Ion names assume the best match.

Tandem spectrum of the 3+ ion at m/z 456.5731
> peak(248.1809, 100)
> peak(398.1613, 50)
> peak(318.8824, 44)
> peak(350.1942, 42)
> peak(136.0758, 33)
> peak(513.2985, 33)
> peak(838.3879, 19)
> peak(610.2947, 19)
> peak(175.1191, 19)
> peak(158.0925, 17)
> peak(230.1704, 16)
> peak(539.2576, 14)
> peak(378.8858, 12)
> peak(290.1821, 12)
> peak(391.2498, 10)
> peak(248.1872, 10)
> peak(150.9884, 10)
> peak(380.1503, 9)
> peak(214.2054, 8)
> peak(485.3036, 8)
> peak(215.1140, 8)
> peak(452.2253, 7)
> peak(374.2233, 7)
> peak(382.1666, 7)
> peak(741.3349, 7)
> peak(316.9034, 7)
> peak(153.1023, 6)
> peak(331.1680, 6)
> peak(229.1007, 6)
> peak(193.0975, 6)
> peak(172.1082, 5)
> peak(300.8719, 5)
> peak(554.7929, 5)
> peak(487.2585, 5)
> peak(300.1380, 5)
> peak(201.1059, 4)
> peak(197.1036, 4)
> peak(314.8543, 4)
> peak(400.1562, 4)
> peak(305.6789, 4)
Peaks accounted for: 136.0758 imm. Y, 158.0925 y1-17, 175.1191 y1, 215.1140 y2-17, 230.1704 cleaved tag, 300.1380 int. PMA, 305.6789 b4-17(2+), 374.2233 b2, 452.2253 y4, 487.2585 b8(2+), 513.2985 b3-17, 539.2576 y5, 610.2947 y6, 741.3349 y7, 838.3879 y8
Suggested sequence: [TMT6plex]-SGRPMASGYGR (prob. 0.99)
Calculated monoisotopic mass: 1366.6979 Da | Share of listed intensity explained: 36% | Backbone bonds with an ion: 8 of 10 | Observed mass: 1366.697 Da

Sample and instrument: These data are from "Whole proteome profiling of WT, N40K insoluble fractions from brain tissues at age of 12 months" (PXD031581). Species sampled: Mus musculus. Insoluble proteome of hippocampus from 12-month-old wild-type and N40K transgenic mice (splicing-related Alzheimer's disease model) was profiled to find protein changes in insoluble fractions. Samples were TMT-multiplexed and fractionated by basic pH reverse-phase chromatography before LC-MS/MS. Recorded for this sample: run type: fraction series; material: hippocampus; time: 12 months of age; extract: RIPA-insoluble fraction (8 M urea, 2% SDS); tmt mix: wild type and N40K transgenic; fraction: 35. The proteins were cleaved with trypsin. Spectra were acquired by HCD fragmentation; the instrument was Q Exactive HF.